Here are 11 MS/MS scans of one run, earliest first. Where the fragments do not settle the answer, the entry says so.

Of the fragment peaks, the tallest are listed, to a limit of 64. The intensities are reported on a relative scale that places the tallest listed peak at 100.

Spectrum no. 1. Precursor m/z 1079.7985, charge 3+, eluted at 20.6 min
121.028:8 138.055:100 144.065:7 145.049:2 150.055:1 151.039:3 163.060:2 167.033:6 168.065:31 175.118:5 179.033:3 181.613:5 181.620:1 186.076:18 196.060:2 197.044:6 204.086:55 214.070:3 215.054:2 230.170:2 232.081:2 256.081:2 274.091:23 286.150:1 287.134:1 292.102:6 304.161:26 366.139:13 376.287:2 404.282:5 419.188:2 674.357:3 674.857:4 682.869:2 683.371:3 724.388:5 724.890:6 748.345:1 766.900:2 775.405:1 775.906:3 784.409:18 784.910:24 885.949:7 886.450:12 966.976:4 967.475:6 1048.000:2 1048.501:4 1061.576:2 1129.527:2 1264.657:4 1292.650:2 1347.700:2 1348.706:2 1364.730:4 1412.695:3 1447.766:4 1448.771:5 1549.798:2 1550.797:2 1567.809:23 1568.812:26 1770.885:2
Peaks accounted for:
  175.118 y1
  304.161 y2
  419.188 y3
  748.345 y6
  404.282 b1
  1061.576 b7
  286.150 y2-H2O
  287.134 y2-NH3
  376.287 a1
  138.055 HexNAc fragment oxonium
  144.065 HexNAc fragment oxonium
  168.065 HexNAc-2H2O oxonium
  186.076 HexNAc-H2O oxonium
  204.086 HexNAc oxonium
  274.091 NeuAc-H2O oxonium
  292.102 NeuAc oxonium
  366.139 HexHexNAc oxonium
  682.869 Y0^2
  784.409 Y1^2
  885.949 Y2^2
  966.976 Y3^2
  1048.000 Y4^2
  1364.730 Y0
  1567.809 Y1
  1770.885 Y2
  683.371 Y0^2 13C
  784.910 Y1^2 13C
  886.450 Y2^2 13C
  967.475 Y3^2 13C
  1048.501 Y4^2 13C
  1568.812 Y1 13C
Putative peptide: [TMTpro]-VN[Glycan:HexNAc3Hex6NeuAc1]VTVEDER [good, 90%]
Theoretical neutral mass: 3236.3773 Da | Bonds covered: 5 of 8 | Order taken from the database: N2-V3, T4-E6

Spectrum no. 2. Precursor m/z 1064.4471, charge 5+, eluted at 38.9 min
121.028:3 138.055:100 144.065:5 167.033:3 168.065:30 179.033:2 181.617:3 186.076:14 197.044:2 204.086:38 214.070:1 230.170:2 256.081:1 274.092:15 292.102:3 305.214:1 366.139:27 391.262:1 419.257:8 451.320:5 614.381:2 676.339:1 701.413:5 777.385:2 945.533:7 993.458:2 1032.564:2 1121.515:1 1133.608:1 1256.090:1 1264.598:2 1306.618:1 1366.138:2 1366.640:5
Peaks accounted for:
  451.320 y1
  614.381 y2
  701.413 y3
  945.533 y5
  1032.564 y6
  1133.608 y7
  419.257 b1
  676.339 b3
  777.385 b4
  993.458 b6
  1121.515 b7
  391.262 a1
  138.055 HexNAc fragment oxonium
  144.065 HexNAc fragment oxonium
  168.065 HexNAc-2H2O oxonium
  186.076 HexNAc-H2O oxonium
  204.086 HexNAc oxonium
  274.092 NeuAc-H2O oxonium
  292.102 NeuAc oxonium
  366.139 HexHexNAc oxonium
  1264.598 Y0^2
  1366.138 Y1^2
  305.214 tag ion
  1366.640 Y1^2 13C
Putative peptide: [TMTpro]-NPC[Carbamidomethyl]TSEQNC[Carbamidomethyl]TSPFSYK[TMTpro], glycosylated (about 2790 Da of glycan, composition uncertain) [good, 90%]

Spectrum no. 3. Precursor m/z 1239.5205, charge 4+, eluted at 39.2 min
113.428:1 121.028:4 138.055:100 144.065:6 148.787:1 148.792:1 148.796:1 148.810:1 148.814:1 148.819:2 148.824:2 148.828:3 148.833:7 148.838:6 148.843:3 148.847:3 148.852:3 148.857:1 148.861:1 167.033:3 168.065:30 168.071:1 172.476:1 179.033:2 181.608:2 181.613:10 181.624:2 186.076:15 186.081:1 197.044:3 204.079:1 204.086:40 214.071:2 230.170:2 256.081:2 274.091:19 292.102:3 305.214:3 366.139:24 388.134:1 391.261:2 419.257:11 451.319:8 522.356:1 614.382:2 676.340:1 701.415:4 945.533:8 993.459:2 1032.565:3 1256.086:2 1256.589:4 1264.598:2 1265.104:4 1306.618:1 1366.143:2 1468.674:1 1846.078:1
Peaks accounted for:
  451.319 y1
  614.382 y2
  701.415 y3
  945.533 y5
  1032.565 y6
  419.257 b1
  676.340 b3
  993.459 b6
  391.261 a1
  138.055 HexNAc fragment oxonium
  144.065 HexNAc fragment oxonium
  168.065 HexNAc-2H2O oxonium
  186.076 HexNAc-H2O oxonium
  204.086 HexNAc oxonium
  366.139 HexHexNAc oxonium
  1264.598 Y0^2
  1366.143 Y1^2
  305.214 tag ion
  1265.104 Y0^2 13C
Putative peptide: [TMTpro]-NPC[Carbamidomethyl]TSEQNC[Carbamidomethyl]TSPFSYK[TMTpro], glycosylated (about 2426 Da of glycan, composition uncertain), taking the precursor as the M+1 isotope peak [good, 90%]

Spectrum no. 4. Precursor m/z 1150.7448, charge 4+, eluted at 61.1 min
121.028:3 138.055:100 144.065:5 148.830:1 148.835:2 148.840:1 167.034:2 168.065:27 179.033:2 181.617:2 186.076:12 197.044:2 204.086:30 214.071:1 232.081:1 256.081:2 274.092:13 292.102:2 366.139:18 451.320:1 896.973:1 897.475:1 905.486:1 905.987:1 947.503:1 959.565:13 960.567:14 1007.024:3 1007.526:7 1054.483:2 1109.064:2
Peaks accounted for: no assignments
Putative peptide: unidentified

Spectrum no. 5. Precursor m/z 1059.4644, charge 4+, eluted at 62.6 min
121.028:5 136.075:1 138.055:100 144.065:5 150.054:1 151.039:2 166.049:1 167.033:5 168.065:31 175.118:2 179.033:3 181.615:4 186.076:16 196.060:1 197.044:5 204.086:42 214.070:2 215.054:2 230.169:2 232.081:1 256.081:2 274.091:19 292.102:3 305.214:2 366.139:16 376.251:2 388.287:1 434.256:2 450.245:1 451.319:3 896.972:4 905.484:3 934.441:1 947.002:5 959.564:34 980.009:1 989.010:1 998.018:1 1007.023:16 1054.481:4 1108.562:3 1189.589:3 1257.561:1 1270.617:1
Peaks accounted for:
  175.118 y1
  450.245 y4
  959.564 y9
  434.256 b1
  138.055 HexNAc fragment oxonium
  144.065 HexNAc fragment oxonium
  168.065 HexNAc-2H2O oxonium
  186.076 HexNAc-H2O oxonium
  204.086 HexNAc oxonium
  274.091 NeuAc-H2O oxonium
  292.102 NeuAc oxonium
  366.139 HexHexNAc oxonium
  905.484 Y0^2
  1007.023 Y1^2
  1108.562 Y2^2
  1189.589 Y3^2
  1270.617 Y4^2
  305.214 tag ion
Putative peptide: [TMTpro]-ENTSDPSLVIAFGR plus an N-glycan near 2425 Da; its composition is open [good, 90%]

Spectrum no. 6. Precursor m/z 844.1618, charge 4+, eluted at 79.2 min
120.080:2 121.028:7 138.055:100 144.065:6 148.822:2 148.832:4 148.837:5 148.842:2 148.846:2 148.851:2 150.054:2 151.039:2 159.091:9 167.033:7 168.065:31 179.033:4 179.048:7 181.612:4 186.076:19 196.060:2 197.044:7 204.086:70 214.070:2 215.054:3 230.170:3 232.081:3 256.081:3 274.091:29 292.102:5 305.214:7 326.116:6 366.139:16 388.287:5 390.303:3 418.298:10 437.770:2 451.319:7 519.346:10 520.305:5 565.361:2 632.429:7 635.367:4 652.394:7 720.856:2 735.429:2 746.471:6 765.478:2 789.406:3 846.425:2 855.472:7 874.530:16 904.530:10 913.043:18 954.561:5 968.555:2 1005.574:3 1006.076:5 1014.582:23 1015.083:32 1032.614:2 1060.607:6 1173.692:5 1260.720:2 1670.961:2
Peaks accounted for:
  451.319 y1
  565.361 y2
  652.394 y3
  765.478 y4
  418.298 b1
  519.346 b2
  632.429 b3
  746.471 b4
  874.530 b5
  1060.607 b6
  1173.692 b7
  1260.720 b8
  635.367 y3-NH3
  390.303 a1
  1032.614 a6
  138.055 HexNAc fragment oxonium
  144.065 HexNAc fragment oxonium
  168.065 HexNAc-2H2O oxonium
  186.076 HexNAc-H2O oxonium
  204.086 HexNAc oxonium
  274.091 NeuAc-H2O oxonium
  292.102 NeuAc oxonium
  366.139 HexHexNAc oxonium
  913.043 Y0^2
  1014.582 Y1^2
  159.091 immonium W
  305.214 tag ion
  1015.083 Y1^2 13C
Putative peptide: [TMTpro]-LTINQWISN[Glycan:HexNAc3Hex4NeuAc1]K[TMTpro] [good, 90%]
Theoretical neutral mass: 3372.6203 Da | Bonds covered: 9 of 9 | Order taken from the database: none

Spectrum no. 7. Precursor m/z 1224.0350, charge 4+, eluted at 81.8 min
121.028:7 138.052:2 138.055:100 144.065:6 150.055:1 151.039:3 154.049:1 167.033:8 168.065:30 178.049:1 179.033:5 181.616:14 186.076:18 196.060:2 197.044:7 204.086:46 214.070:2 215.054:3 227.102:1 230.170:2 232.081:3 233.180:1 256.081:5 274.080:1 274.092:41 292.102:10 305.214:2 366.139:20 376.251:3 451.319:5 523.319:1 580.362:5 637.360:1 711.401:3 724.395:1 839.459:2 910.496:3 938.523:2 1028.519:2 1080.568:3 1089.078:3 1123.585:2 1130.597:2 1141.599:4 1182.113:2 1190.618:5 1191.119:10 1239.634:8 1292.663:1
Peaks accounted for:
  451.319 y1
  580.362 y2
  711.401 y3
  839.459 y4
  910.496 y5
  1239.634 y8
  376.251 b1
  523.319 b2
  637.360 b3
  724.395 b4
  938.523 b6
  138.055 HexNAc fragment oxonium
  144.065 HexNAc fragment oxonium
  168.065 HexNAc-2H2O oxonium
  186.076 HexNAc-H2O oxonium
  204.086 HexNAc oxonium
  274.092 NeuAc-H2O oxonium
  292.102 NeuAc oxonium
  366.139 HexHexNAc oxonium
  1089.078 Y0^2
  1190.618 Y1^2
  305.214 tag ion
  1191.119 Y1^2 13C
Putative peptide: [TMTpro]-AFNSTLPTMAQMEK[TMTpro] plus an N-glycan near 2716 Da; its composition is open [good, 90%]

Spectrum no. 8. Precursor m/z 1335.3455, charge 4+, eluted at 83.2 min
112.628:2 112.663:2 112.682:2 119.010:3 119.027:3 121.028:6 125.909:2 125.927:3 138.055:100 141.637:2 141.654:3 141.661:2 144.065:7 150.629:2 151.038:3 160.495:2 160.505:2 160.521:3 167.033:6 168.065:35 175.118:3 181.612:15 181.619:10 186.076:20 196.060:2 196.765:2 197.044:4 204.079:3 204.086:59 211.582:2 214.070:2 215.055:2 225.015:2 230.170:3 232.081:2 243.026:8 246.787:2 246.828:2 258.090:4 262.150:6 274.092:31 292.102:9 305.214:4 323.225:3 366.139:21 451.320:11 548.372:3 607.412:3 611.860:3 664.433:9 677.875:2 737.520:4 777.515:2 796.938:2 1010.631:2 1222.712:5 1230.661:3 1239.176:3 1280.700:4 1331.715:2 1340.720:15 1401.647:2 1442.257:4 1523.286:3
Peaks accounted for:
  175.118 y1
  262.150 y2
  737.520 b1
  1010.631 b3
  1222.712 b5
  611.860 b5^2
  796.938 b8^2
  138.055 HexNAc fragment oxonium
  144.065 HexNAc fragment oxonium
  168.065 HexNAc-2H2O oxonium
  186.076 HexNAc-H2O oxonium
  204.086 HexNAc oxonium
  274.092 NeuAc-H2O oxonium
  292.102 NeuAc oxonium
  366.139 HexHexNAc oxonium
  1239.176 Y0^2
  1340.720 Y1^2
  1442.257 Y2^2
  1523.286 Y3^2
  258.090 internal C[Carbamidomethyl]P
  305.214 tag ion
Putative peptide: [TMTpro]-K[TMTpro]LC[Carbamidomethyl]PDC[Carbamidomethyl]PLLAPLN[Glycan:HexNAc5Hex6NeuAc3]DSR [good, 90%]
Theoretical neutral mass: 5337.3428 Da | Bonds covered: 6 of 15 | Order taken from the database: L2-C3, P4-D5, C6-L8, L9-D14

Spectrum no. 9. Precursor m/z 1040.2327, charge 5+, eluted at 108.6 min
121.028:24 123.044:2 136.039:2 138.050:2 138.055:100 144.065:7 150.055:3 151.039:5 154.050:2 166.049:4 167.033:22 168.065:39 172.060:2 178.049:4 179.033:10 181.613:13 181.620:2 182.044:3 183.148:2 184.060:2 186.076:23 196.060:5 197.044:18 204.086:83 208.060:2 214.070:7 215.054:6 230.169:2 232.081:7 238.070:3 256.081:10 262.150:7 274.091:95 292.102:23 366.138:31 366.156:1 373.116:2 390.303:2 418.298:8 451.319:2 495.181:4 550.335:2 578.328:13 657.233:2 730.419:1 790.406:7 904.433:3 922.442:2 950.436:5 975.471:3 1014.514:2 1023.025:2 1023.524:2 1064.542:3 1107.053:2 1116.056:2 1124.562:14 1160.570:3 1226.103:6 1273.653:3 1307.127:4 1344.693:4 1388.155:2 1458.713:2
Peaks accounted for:
  262.150 y2
  418.298 b1
  578.328 b2
  790.406 b4
  950.436 b5
  1160.570 b7
  1273.653 b8
  1344.693 b9
  390.303 a1
  550.335 a2
  922.442 a5
  138.055 HexNAc fragment oxonium
  144.065 HexNAc fragment oxonium
  168.065 HexNAc-2H2O oxonium
  186.076 HexNAc-H2O oxonium
  204.086 HexNAc oxonium
  274.091 NeuAc-H2O oxonium
  292.102 NeuAc oxonium
  366.138 HexHexNAc oxonium
  657.233 HexHexNAcNeuAc oxonium
  1023.025 Y0^2
  1124.562 Y1^2
  1226.103 Y2^2
  1307.127 Y3^2
  1388.155 Y4^2
  373.116 internal C[Carbamidomethyl]PD
  1023.524 Y0^2 13C
Putative peptide: [TMTpro]-LC[Carbamidomethyl]PDC[Carbamidomethyl]PLLAPLN[Glycan:HexNAc5Hex6NeuAc4]DSR [good, 90%]
Theoretical neutral mass: 5196.1361 Da | Bonds covered: 8 of 14 | Order taken from the database: P3-D4, P6-L7, P10-D13, S14-R15

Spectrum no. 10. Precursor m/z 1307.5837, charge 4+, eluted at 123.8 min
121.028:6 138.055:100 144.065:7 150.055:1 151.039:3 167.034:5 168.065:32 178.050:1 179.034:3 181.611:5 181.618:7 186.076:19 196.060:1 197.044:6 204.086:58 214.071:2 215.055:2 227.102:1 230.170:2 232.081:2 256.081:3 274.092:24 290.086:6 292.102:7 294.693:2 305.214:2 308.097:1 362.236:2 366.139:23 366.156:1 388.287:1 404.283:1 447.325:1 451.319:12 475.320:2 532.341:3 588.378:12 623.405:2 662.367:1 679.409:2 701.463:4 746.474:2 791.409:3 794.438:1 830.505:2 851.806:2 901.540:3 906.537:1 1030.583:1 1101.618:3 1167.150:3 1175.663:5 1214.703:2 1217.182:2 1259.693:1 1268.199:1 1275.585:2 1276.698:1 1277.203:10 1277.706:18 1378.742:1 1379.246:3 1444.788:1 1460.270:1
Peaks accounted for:
  451.319 y1
  588.378 y2
  294.693 y2^2
  701.463 y3
  830.505 y4
  901.540 y5
  1030.583 y6
  1101.618 y7
  1214.703 y8
  1444.788 y10
  362.236 b1
  475.320 b2
  532.341 b3
  679.409 b4
  906.537 b6
  447.325 a2
  138.055 HexNAc fragment oxonium
  144.065 HexNAc fragment oxonium
  168.065 HexNAc-2H2O oxonium
  186.076 HexNAc-H2O oxonium
  204.086 HexNAc oxonium
  274.092 NeuAc-H2O oxonium
  290.086 NeuGc-H2O oxonium
  292.102 NeuAc oxonium
  308.097 NeuGc oxonium
  366.139 HexHexNAc oxonium
  851.806 Y1^3
  1175.663 Y0^2
  1277.203 Y1^2
  1378.742 Y2^2
  305.214 tag ion
  1277.706 Y1^2 13C
  1379.246 Y2^2 13C
Putative peptide: [TMTpro]-GLGFN[Glycan:HexNAc5Hex6NeuAc2NeuGc1]LTELAEAEIHK[TMTpro] [good, 90%]
Theoretical neutral mass: 5226.3139 Da | Bonds covered: 13 of 15 | Order taken from the database: N5-L6, T7-E8

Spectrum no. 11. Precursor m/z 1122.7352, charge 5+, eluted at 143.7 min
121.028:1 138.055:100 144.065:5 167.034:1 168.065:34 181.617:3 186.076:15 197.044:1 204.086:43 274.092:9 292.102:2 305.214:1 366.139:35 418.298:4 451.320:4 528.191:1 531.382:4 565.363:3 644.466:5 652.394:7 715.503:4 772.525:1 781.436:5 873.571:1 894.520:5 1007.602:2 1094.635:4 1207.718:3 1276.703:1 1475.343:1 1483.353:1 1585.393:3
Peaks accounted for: no assignments
Putative peptide: none found

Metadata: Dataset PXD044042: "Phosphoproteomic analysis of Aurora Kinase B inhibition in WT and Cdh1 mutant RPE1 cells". Source organism: Homo sapiens. Experimental condition: strain: RPE1; material: cells; tmt mix: wild type and Cdh1 mutant, barasertib and untreated. Digest: trypsin. The fragmentation method was HCD, and the measurements were made on Orbitrap Eclipse.